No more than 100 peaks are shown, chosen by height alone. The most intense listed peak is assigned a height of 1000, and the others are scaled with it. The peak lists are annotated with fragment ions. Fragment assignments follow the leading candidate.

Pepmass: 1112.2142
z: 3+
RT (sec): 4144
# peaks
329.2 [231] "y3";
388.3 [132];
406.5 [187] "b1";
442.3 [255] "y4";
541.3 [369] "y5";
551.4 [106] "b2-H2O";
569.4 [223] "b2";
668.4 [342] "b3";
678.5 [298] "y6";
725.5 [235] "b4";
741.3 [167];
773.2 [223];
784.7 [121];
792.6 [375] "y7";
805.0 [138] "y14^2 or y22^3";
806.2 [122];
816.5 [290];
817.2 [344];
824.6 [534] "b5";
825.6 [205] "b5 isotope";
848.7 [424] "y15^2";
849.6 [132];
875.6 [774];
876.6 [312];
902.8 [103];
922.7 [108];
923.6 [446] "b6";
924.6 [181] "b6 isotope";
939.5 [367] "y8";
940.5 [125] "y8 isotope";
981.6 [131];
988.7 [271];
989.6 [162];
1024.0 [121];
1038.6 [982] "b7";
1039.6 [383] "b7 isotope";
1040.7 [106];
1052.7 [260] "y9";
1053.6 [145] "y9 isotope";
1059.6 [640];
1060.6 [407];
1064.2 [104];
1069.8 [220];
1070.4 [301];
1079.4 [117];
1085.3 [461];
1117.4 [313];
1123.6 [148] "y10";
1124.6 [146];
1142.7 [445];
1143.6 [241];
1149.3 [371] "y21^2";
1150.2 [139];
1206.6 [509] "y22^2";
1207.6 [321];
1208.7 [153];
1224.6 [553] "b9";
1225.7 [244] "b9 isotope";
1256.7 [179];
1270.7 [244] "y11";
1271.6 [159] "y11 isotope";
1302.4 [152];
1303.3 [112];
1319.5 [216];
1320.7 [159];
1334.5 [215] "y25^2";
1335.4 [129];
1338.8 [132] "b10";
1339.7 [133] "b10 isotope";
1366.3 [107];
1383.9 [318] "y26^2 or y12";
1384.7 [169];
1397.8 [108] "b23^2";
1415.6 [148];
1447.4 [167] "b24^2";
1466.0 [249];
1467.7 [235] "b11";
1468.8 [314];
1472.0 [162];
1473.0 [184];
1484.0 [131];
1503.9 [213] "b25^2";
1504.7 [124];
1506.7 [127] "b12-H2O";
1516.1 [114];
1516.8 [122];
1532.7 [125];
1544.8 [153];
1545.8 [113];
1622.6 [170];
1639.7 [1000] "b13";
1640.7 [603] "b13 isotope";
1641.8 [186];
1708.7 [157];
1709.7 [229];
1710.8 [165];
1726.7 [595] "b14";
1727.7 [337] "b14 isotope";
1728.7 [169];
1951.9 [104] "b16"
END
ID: [iTRAQ8plex]-TYVGVVDGENEGDSPQLM[Oxidation]AIM[Oxidation]NHVLGPR
Match confidence: confident, 99%
Chemical formula: C135[13C]7H228N39[15N]O48S2
Intensity explained: 53%
Bond coverage: 22 of 27
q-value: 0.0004
Protein match: Villin-1 (Vil1, A6JVU7)
Measured neutral mass: 3333.621 Da
Order taken from the database: G8-E9, G12-D13, P15-Q16, G26-R28

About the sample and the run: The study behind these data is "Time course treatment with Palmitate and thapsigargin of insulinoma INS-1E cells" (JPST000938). organism=Rattus rattus. Sample details: material: INS-1E insulinoma cells; strain: INS-1E. Digestion was done with trypsin. Peptides were fragmented with CID and the spectra were recorded on LTQ Orbitrap Velos. Fragment masses are of low resolution, good to about 0.5 m/z.